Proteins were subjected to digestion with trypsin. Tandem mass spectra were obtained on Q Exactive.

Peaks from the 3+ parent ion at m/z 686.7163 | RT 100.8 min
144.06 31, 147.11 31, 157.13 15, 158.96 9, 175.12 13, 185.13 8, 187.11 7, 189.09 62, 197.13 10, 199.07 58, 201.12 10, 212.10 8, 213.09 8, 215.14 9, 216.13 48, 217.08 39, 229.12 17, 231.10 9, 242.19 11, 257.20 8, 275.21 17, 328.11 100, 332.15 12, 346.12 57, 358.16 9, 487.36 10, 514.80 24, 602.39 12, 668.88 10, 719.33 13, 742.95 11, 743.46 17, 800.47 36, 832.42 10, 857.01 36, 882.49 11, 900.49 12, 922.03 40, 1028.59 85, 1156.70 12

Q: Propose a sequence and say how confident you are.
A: DTEIDLSKKPTLDDVLKK (near certain, 99%)

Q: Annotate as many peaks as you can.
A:
147.11  y1
275.21  y2
487.36  y4
602.39  y5
1028.59  y9
514.80  y9++
1156.70  y10
742.95  y13++
800.47  y14++
857.01  y15++
217.08  b2
346.12  b3
257.20  y2-H2O
199.07  b2-H2O
328.11  b3-H2O
189.09  a2
197.13  int TL-H2O
201.12  int LS
213.09  int TE-H2O
215.14  int TL
216.13  int SK
229.12  int ID
231.10  int TE
242.19  int LK
358.16  int EID
743.46  y13++ isotope